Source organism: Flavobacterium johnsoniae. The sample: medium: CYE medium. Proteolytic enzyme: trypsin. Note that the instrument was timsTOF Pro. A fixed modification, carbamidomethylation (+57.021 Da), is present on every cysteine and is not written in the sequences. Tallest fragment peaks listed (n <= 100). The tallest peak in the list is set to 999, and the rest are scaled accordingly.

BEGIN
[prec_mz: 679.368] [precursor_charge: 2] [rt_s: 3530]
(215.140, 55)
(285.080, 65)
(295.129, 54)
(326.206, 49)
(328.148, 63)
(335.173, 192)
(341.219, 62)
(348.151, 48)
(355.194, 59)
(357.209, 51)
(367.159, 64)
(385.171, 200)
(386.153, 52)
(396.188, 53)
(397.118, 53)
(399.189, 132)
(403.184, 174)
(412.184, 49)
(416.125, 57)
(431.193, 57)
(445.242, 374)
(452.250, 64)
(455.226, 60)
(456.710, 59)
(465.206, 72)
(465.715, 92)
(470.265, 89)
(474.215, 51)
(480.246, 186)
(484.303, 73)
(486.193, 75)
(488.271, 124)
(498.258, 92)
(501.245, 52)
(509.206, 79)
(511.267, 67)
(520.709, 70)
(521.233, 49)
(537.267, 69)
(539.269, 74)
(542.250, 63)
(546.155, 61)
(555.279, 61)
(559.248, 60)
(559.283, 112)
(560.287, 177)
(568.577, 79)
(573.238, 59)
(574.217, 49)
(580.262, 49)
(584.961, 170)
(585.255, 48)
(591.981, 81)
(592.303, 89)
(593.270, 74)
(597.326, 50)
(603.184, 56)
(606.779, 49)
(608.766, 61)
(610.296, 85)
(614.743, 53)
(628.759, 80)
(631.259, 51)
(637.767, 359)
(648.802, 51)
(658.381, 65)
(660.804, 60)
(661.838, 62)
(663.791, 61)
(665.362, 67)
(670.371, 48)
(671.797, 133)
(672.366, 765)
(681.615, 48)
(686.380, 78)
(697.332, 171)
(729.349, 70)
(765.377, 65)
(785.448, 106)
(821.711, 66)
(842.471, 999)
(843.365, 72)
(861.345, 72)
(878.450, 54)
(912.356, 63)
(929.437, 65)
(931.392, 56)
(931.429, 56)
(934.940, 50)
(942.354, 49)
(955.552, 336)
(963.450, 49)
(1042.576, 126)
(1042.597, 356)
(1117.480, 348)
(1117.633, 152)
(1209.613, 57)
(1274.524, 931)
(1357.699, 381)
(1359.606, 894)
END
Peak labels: y4 at 445.242; y5 +N at 559.283; y6 +L at 672.366; y7 +I at 785.448; y8 +G at 842.471; y9 +I at 955.552; y10 +S at 1042.597; b4 at 403.184; b7 +IGI at 686.380; y5-NH3 at 542.250; b4-H2O at 385.171; b5-H2O at 498.258; b6-H2O at 555.279; precursor-H2O++ at 670.371; ILN internal at 341.219
Proposed peptides:
* ESVSIGILNPNSK | 99%
Chemical formula: C58H100N16O21 | Theoretical neutral mass: 1356.7249 Da | Source protein: Glutamine cyclotransferase (Fjoh_4569, A5FB48) | Residues: 45-57